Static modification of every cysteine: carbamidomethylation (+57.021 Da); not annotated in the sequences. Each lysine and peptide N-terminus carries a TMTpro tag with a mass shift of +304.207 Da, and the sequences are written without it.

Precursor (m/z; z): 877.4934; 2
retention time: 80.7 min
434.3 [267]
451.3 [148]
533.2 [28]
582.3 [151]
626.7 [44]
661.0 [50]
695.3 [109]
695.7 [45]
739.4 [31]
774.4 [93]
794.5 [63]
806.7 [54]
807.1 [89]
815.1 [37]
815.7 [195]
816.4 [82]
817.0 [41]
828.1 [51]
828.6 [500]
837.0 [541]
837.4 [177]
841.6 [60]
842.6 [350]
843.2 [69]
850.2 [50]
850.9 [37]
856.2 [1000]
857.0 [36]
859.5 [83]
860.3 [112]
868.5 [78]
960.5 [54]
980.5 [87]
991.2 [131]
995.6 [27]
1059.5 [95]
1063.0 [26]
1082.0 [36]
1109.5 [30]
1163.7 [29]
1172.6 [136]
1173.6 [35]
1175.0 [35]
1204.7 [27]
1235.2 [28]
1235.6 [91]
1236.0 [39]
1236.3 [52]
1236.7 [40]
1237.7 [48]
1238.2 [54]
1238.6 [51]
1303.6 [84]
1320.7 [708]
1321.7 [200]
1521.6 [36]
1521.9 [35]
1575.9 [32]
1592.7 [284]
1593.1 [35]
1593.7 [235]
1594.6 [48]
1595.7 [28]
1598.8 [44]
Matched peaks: 451.3 = y1 +K, 582.3 = y2 +M, 695.3 = y3 +I, 794.5 = y4 +V, 980.5 = y5 +W, 1109.5 = y6 +E, 1320.7 = y9 +PGG, 661.0 = y9++, 774.4 = b5, 960.5 = b6 +W, 1059.5 = b7 +V, 1172.6 = b8 +I, 1303.6 = b9 +M, 434.3 = b1 or y1-NH3, 868.5 = precursor-H2O++, 1173.6 = b8 isotope, 1321.7 = y9 isotope
Possible peptides:
  EPGGEWVIMK, 99%
Modified residues: only the fixed ones | Chemical formula: C68[13C]14H130N14[15N]4O21S | Error: -0.4 ppm | Share of listed intensity explained: 31% | Backbone bonds with an ion: 7 of 9 | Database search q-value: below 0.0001 | Protein match: Glyoxalase-like domain-containing protein (KY5_4735c, A0A291QE69) | Precursor neutral mass: 1752.972 Da

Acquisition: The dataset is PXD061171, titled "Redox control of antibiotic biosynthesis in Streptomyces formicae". Origin (species): Streptomyces formicae. The sample: material: whole-cell biomass; medium: SFM agar; time: 5 days growth. The enzyme used for digestion was trypsin. Precursors were fragmented using CID; instrument: Orbitrap Eclipse. Fragments were measured at unit resolution, so match them within 0.5 m/z.